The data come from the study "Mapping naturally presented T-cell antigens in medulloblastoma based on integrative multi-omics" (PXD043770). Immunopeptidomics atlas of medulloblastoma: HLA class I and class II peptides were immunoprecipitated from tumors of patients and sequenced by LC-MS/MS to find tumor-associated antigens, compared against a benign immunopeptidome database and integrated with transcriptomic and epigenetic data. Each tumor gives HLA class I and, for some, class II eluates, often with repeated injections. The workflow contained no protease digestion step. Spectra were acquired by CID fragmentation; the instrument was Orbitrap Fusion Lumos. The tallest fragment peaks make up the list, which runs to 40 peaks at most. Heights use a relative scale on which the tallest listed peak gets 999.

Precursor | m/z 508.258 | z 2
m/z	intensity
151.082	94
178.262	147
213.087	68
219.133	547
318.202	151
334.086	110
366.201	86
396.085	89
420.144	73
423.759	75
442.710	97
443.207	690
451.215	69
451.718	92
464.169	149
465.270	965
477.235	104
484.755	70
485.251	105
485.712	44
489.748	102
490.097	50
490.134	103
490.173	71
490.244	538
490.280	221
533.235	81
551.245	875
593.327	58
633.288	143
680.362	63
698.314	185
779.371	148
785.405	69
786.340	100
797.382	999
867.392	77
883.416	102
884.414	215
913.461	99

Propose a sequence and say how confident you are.
AYTSQFVSL (prob. 99%)

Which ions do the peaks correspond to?
219.133 -> y(2); 318.202 -> y(3); 465.270 -> y(4); 533.235 -> b(5)-H2O; 551.245 -> b(5); 593.327 -> y(5); 680.362 -> y(6); 698.314 -> b(6); 779.371 -> b(7)-H2O; 797.382 -> b(7); 867.392 -> b(8)-NH3; 884.414 -> b(8)

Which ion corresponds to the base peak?
The peak at m/z 797.382 belongs to b(7), i.e. the first 7 residues (AYTSQFV), charge 1+.

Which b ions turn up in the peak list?
b5, b6, b7 and b8.